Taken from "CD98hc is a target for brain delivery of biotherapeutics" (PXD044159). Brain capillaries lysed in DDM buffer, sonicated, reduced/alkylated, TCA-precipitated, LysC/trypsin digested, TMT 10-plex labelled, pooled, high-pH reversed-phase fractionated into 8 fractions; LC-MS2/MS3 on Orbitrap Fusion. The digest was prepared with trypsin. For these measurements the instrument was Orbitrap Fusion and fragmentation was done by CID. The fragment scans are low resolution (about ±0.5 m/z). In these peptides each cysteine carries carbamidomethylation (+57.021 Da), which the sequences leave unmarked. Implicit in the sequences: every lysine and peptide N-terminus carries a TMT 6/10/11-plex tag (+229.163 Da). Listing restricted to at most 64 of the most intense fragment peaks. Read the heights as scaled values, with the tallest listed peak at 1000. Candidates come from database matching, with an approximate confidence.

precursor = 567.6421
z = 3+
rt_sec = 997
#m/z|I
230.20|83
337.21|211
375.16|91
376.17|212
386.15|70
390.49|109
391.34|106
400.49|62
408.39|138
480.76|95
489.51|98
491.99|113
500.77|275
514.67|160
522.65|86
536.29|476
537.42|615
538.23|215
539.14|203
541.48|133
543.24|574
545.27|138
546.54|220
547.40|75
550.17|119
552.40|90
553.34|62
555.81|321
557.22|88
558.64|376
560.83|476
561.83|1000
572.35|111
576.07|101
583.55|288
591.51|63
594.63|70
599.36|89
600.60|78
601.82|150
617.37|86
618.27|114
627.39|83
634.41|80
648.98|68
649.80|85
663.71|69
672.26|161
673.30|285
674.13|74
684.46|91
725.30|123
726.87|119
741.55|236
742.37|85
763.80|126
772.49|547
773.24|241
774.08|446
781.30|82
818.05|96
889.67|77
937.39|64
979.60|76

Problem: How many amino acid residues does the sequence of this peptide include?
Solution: 11 residues.

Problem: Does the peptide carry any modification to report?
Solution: The answer is no.

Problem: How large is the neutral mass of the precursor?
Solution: (m/z − 1.00728) × 3 = 1699.904 Da.

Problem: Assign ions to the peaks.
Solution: 376.17: y1+ | 536.29: y2+ | 673.30: y3+ | 337.21: y3++ | 489.51: y6++ | 537.42: y7++ | 386.15: b1+ | 627.39: b4+ | 781.30: b6+ | 514.67: b8++ | 583.55: b9++ | 561.83: precursor-H2O+++ | 674.13: y3+ isotope

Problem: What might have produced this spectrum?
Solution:
1. RGLAPGSCHCK [99%]

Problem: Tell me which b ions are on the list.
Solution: b1, b4, b6, b8 and b9.

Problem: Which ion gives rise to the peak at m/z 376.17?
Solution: The m/z 376.17 peak is y1+, meaning the last residue (K), charge 1+.